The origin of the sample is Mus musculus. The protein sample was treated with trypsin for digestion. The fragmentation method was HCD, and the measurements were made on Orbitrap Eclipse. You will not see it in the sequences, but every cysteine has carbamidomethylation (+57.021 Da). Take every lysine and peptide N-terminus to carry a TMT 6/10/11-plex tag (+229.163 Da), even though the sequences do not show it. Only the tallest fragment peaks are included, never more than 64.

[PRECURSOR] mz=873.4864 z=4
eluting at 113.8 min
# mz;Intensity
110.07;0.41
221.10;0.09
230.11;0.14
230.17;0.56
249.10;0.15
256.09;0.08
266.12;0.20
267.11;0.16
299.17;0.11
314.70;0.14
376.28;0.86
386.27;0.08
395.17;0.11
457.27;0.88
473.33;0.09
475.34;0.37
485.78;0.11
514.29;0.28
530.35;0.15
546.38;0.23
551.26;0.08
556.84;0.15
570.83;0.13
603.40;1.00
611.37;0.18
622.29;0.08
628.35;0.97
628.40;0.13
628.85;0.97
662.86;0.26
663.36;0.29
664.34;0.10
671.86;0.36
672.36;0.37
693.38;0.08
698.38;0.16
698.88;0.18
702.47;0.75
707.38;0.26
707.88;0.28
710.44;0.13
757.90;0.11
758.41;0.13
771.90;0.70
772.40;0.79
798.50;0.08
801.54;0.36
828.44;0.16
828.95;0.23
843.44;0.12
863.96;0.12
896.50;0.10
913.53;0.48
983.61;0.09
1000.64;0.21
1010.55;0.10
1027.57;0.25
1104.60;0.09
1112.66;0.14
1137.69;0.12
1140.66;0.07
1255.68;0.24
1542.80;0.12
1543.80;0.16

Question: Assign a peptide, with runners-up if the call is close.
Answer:
#1 RLEVADGGLDSAELATQLGVEHQAVVGAVK 99%

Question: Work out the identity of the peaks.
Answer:
110.07: imm. H
230.11: TQ internal
230.17: intact tag
249.10: EH-H2O internal
266.12: HQ internal
267.11: EH internal
299.17: QLG internal
314.70: b3++
376.28: y1+
386.27: b1+
395.17: EHQ internal
457.27: b6++
475.34: y2+
485.78: b7++
514.29: b8++
546.38: y3+
570.83: b9++
603.40: y4+
611.37: b3-NH3+
628.35: b10++
628.40: b3+
628.85: b10++ iso1
662.86: b11-H2O++
663.36: b11-H2O++ iso1
671.86: b11++
672.36: b11++ iso1
698.38: b12-H2O++
698.88: b12-H2O++ iso1
702.47: y5+
707.38: b12++
707.88: b12++ iso1
710.44: b4-NH3+
771.90: b13++
772.40: b13++ iso1
798.50: b5+
801.54: y6+
828.44: b14++
828.95: b14++ iso1
863.96: b15++
896.50: b6-NH3+
913.53: b6+
983.61: y8-NH3+
1000.64: y8+
1010.55: b8-NH3+
1027.57: b8+
1104.60: b20-NH3++
1112.66: a9+
1137.69: y9+
1140.66: b9+
1255.68: b10+
1542.80: b13+
1543.80: b13+ iso1

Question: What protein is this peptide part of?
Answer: Phenylalanine--tRNA ligase alpha subunit (Farsa, Q8C0C7), residues 13 to 42; number of other genes with the same peptide: 1.

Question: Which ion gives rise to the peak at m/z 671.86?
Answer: The annotation at m/z 671.86 is b11++, which stands for the first 11 residues (RLEVADGGLDS), charge 2+.

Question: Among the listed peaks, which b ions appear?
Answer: b1, b3, b5, b6, b7, b8, b9, b10, b11, b12, b13, b14 and b15.